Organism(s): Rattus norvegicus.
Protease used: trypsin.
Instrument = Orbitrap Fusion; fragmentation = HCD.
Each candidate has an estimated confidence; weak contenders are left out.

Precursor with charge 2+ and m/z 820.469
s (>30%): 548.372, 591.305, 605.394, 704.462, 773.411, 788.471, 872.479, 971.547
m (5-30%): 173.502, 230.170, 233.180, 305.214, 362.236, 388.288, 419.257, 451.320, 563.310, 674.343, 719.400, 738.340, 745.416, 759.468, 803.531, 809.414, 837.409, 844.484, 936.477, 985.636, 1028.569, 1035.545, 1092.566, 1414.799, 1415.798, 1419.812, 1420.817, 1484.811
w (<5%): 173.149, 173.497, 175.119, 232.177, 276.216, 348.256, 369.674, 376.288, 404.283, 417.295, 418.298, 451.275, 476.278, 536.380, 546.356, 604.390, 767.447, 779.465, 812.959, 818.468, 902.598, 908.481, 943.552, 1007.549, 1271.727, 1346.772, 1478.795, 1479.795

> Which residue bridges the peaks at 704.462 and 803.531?
Gap 99.069: valine (V), residue mass 99.068.

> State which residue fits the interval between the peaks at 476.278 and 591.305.
It works out to 115.027, which fits aspartate (D) (residue mass 115.027).

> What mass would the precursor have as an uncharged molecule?
1638.923 Da [(m/z − 1.00728) × 2].

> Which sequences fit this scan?
(+304.21)-GGGDM(+15.99)VVVGPK(+304.21)
Reliability: almost certain

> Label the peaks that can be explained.
y3 605.394; precursor-CH4SO++ 788.471; y2 548.372; y4 704.462; b4 591.305; b7-CH4SO 872.479; b8-CH4SO 971.547; b6-CH4SO 773.411; b6 837.409; b7 936.477; y1 451.320; cleaved tag 305.214; y5 803.531; b8 1035.545; b5 738.340; b5-CH4SO 674.343; b9-CH4SO 1028.569; b1 362.236; a4 563.310; y7-CH4SO 985.636; a6 809.414; b2 419.257; b9 1092.566; b3 476.278; a7 908.481; y6 902.598; a8 1007.549

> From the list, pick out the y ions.
y1, y2, y3, y4, y5 and y6.